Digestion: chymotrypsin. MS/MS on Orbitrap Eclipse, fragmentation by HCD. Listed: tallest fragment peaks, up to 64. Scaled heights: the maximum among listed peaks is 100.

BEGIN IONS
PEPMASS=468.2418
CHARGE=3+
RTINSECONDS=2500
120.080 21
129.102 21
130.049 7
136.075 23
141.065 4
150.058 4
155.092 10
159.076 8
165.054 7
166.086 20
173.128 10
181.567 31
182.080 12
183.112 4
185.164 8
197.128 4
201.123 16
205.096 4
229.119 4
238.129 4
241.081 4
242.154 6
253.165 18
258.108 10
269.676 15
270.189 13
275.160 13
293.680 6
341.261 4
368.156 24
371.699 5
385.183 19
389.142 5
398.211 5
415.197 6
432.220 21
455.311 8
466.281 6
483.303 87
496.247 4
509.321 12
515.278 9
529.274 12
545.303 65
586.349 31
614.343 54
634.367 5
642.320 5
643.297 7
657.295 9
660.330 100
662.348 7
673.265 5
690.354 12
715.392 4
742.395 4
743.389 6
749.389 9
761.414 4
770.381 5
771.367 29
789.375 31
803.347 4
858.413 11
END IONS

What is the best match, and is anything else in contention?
{"IRVNMEDLREQ": "99%"}

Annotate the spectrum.
y1-NH3 = 130.049, int. DL-CO = 201.123, int. DL = 229.119, b4^2 = 242.154, b2-NH3 = 253.165, y2-H2O = 258.108, b2 = 270.189, y3-NH3 = 415.197, y3 = 432.220, a4 = 455.311, b4-NH3 = 466.281, b4 = 483.303, y4 = 545.303, a5 = 586.349, b5 = 614.343, y5-H2O = 642.320, y5-NH3 = 643.297, y5 = 660.330, a6 = 715.392, b6 = 743.389, y6-H2O = 771.367, y6 = 789.375, b7 = 858.413

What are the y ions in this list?
y3, y4, y5 and y6.